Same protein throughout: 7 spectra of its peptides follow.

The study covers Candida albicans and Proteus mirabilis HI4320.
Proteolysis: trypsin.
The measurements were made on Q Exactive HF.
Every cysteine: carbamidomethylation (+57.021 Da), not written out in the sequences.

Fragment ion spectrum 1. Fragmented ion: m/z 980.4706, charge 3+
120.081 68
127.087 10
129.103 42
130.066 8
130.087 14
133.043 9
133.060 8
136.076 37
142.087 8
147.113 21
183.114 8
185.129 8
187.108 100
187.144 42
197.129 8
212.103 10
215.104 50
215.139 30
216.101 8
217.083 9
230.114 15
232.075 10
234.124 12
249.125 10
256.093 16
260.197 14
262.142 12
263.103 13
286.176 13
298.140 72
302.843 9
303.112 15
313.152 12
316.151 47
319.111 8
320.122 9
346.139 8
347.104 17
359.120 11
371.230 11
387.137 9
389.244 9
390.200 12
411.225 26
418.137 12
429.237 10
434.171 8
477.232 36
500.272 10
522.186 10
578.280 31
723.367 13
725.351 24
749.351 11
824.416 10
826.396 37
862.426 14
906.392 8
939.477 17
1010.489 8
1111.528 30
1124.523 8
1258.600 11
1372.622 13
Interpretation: VKDDQYLFDTQTLNFGDITFTSQDK
Chance of being right: 99%
Fragment assignments: 120.081 = Imm-F, 129.103 = y1-H2O, 130.087 = y1-NH3, 136.076 = Imm-Y, 147.113 = y1, 230.114 = y4-H2O 2+, 262.142 = y2, 359.120 = DDQ internal, 390.200 = y3, 434.171 = NFGD internal, 477.232 = y4, 522.186 = DDQY internal, 578.280 = y5, 725.351 = y6, 749.351 = b6, 826.396 = y7, 862.426 = b7, 939.477 = y8, 1111.528 = y10, 1124.523 = b9, 1258.600 = y11

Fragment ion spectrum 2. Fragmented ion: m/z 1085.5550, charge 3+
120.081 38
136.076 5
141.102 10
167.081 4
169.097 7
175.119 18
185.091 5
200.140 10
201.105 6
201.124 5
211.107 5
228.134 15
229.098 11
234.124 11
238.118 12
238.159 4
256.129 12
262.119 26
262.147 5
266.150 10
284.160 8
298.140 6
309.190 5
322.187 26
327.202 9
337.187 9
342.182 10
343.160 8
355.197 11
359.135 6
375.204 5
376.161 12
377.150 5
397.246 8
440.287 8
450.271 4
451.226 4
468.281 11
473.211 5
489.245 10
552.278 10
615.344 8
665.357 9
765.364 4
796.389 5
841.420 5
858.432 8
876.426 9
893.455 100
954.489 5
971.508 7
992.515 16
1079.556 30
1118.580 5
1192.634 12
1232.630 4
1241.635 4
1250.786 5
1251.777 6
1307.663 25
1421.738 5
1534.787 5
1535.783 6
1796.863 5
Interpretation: APSVLFNELFNNINFNIDLSVPMLTEFR
Chance of being right: 99%
Fragment assignments: 120.081 = Imm-F, 141.102 = a2, 167.081 = PS-H2O internal, 169.097 = b2, 175.119 = y1, 185.091 = PS internal, 201.105 = PM-CO internal, 201.124 = LS internal, 228.134 = a3, 229.098 = PM internal, 234.124 = FN-CO internal, 238.118 = b3-H2O, 256.129 = b3, 262.119 = FN internal, 266.150 = PSV-H2O internal, 284.160 = PSV internal, 322.187 = y2, 327.202 = a4, 337.187 = b4-H2O, 342.182 = PML internal, 343.160 = NID internal, 355.197 = b4, 375.204 = LFN internal, 376.161 = FNN internal, 397.246 = PSVL internal, 440.287 = a5, 450.271 = b5-H2O, 451.226 = y3, 468.281 = b5, 489.245 = LFNN internal, 552.278 = y4, 615.344 = b6, 665.357 = y5, 796.389 = y6, 841.420 = y14 2+, 858.432 = b8, 876.426 = y7-NH3, 893.455 = y7, 954.489 = b9-NH3, 971.508 = b9, 992.515 = y8, 1079.556 = y9, 1118.580 = b10, 1192.634 = y10, 1232.630 = b11, 1307.663 = y11, 1534.787 = y13, 1535.783 = y13 iso1

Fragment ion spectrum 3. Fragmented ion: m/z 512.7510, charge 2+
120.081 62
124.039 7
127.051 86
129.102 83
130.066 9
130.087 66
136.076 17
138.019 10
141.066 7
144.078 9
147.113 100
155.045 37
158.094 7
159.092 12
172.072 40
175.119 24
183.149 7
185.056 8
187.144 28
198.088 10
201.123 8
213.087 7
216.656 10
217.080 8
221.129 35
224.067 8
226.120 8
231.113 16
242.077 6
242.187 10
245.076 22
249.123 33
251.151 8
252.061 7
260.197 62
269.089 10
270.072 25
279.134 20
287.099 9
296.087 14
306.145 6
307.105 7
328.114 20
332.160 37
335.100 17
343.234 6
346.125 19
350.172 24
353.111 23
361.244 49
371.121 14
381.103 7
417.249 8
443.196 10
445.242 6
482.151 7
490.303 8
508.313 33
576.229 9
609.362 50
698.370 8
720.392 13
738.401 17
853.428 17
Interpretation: GNDETFTLK
Chance of being right: 99%
Fragment assignments: 120.081 = Imm-F, 129.102 = y1-H2O, 130.087 = y1-NH3, 144.078 = a2, 147.113 = y1, 155.045 = b2-NH3, 172.072 = b2, 217.080 = DE-CO internal, 221.129 = TF-CO internal, 231.113 = TF-H2O internal, 242.187 = y2-H2O, 245.076 = DE internal, 249.123 = TF internal, 260.197 = y2, 269.089 = b3-H2O, 270.072 = b3-NH3, 287.099 = b3, 328.114 = DET-H2O internal, 332.160 = TFT-H2O internal, 343.234 = y3-H2O, 346.125 = DET internal, 350.172 = TFT internal, 361.244 = y3, 490.303 = y4-H2O, 508.313 = y4, 609.362 = y5, 720.392 = y6-H2O, 738.401 = y6, 853.428 = y7

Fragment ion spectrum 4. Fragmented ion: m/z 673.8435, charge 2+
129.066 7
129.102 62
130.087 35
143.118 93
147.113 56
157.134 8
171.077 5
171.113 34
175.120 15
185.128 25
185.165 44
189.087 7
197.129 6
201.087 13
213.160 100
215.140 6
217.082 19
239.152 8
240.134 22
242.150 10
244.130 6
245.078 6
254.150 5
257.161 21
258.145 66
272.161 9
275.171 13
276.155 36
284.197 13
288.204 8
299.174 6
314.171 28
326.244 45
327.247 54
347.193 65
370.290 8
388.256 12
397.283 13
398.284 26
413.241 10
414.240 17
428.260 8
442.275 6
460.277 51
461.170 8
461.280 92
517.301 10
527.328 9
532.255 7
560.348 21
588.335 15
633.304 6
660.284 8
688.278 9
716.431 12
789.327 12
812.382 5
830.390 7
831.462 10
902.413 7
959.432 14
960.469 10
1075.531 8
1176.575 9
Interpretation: GLTDEDKAEIQK
Chance of being right: 99%
Fragment assignments: 129.102 = y1-H2O, 130.087 = y1-NH3, 143.118 = a2, 147.113 = y1, 171.113 = b2, 254.150 = b3-H2O, 257.161 = y2-H2O, 258.145 = y2-NH3, 272.161 = b3, 275.171 = y2, 314.171 = AEI internal, 388.256 = y3, 517.301 = y4, 588.335 = y5, 716.431 = y6, 812.382 = b8-H2O, 830.390 = b8, 831.462 = y7, 959.432 = b9, 1075.531 = y9, 1176.575 = y10

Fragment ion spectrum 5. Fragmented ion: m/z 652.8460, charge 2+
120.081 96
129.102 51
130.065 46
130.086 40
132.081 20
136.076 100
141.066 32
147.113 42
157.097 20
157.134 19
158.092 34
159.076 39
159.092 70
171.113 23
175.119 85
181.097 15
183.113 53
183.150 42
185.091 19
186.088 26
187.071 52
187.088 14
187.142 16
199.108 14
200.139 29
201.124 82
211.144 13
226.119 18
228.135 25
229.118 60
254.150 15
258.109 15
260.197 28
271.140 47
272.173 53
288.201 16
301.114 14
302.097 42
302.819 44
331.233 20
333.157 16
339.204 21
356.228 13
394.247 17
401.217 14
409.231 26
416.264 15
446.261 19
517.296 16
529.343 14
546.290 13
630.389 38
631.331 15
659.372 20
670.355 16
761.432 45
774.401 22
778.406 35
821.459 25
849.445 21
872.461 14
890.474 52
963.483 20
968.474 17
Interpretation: LDLNAFNADALK
Chance of being right: 99%
Fragment assignments: 120.081 = Imm-F, 129.102 = y1-H2O, 130.086 = y1-NH3, 147.113 = y1, 201.124 = a2, 229.118 = b2, 258.109 = ADA internal, 260.197 = y2, 301.114 = NAD internal, 331.233 = y3, 333.157 = NAF internal, 446.261 = y4, 517.296 = y5, 778.406 = y7, 849.445 = y8, 963.483 = y9
Likely also present: GEDLEMTIQLR, 2+, precursor 652.83. Ions: 175.119 = y1, 187.071 = b2, 288.201 = y2, 302.097 = b3, 416.264 = y3, 529.343 = y4, 630.389 = y5, 761.432 = y6, 890.474 = y7

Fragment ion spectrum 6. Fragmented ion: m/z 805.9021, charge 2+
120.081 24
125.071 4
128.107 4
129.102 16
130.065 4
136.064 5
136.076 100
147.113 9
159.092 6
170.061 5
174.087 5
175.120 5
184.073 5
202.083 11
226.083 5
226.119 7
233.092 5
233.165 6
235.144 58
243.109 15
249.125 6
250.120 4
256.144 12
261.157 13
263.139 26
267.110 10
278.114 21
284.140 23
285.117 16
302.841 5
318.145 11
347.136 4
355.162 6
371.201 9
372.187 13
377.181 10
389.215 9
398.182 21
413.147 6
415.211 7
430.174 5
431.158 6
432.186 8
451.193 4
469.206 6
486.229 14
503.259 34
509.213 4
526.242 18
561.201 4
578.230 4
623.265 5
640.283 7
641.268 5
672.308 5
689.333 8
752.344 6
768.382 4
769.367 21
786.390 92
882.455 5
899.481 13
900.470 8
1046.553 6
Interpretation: VYNSTFLPWNQNK
Chance of being right: 99%
Fragment assignments: 120.081 = Imm-F, 129.102 = y1-H2O, 136.076 = Imm-Y, 147.113 = y1, 159.092 = Imm-W, 174.087 = NS-CO internal, 184.073 = NS-H2O internal, 202.083 = NS internal, 235.144 = a2, 243.109 = NQ internal, 249.125 = TF internal, 250.120 = YN-CO internal, 256.144 = PW-CO internal, 261.157 = y2, 263.139 = b2, 278.114 = YN internal, 284.140 = PW internal, 371.201 = y3-H2O, 372.187 = y3-NH3, 377.181 = b3, 389.215 = y3, 398.182 = PWN internal, 486.229 = y4-NH3, 503.259 = y4, 526.242 = PWNQ internal, 640.283 = PWNQN internal, 672.308 = y5-NH3, 689.333 = y5, 769.367 = y6-NH3, 786.390 = y6, 882.455 = y7-NH3, 899.481 = y7, 1046.553 = y8

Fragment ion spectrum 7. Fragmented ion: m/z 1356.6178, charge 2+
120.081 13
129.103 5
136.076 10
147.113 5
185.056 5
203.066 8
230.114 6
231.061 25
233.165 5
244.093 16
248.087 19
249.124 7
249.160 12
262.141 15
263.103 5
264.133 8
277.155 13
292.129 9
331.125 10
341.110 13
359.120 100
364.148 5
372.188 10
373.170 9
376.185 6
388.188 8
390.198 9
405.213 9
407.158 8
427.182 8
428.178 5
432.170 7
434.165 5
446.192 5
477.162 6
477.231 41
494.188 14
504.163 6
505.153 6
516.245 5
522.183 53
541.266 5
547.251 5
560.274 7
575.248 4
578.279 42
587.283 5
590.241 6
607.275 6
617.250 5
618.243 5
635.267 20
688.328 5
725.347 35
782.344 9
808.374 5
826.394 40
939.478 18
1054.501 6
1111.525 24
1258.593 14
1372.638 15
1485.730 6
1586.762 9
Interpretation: DDQYLFDTQTLNFGDITFTSQDK
Chance of being right: 99%
Fragment assignments: 120.081 = Imm-F, 129.103 = y1-H2O, 136.076 = Imm-Y, 147.113 = y1, 203.066 = a2, 230.114 = TQ internal, 231.061 = b2, 244.093 = DQ internal, 249.124 = TF internal, 249.160 = YL-CO internal, 262.141 = y2, 263.103 = FD internal, 264.133 = QY-CO internal, 277.155 = YL internal, 292.129 = QY internal, 331.125 = a3, 341.110 = b3-H2O, 359.120 = b3, 364.148 = FDT internal, 372.188 = y3-H2O, 373.170 = y3-NH3, 376.185 = LFD internal, 390.198 = y3, 405.213 = QYL internal, 407.158 = DQY internal, 432.170 = TSQD internal, 434.165 = NFGD internal, 446.192 = DTQT internal, 477.231 = y4, 494.188 = a4, 505.153 = b4-NH3, 522.183 = b4, 578.279 = y5, 607.275 = a5, 618.243 = b5-NH3, 635.267 = b5, 725.347 = y6, 826.394 = y7, 939.478 = y8, 1054.501 = y9, 1111.525 = y10, 1258.593 = y11, 1372.638 = y12, 1485.730 = y13, 1586.762 = y14

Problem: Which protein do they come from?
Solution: Exported protein (PMI1297, B4EVY8, Proteus mirabilis).

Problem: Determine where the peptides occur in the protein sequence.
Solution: GNDETFTLK (207-215), VKDDQYLFDTQTLNFGDITFTSQDK (226-250), DDQYLFDTQTLNFGDITFTSQDK (228-250), VYNSTFLPWNQNK (313-325), LDLNAFNADALK (366-377), APSVLFNELFNNINFNIDLSVPMLTEFR (382-409), GLTDEDKAEIQK (424-435).

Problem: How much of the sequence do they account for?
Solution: Sequence coverage: 99/557 residues, 18%.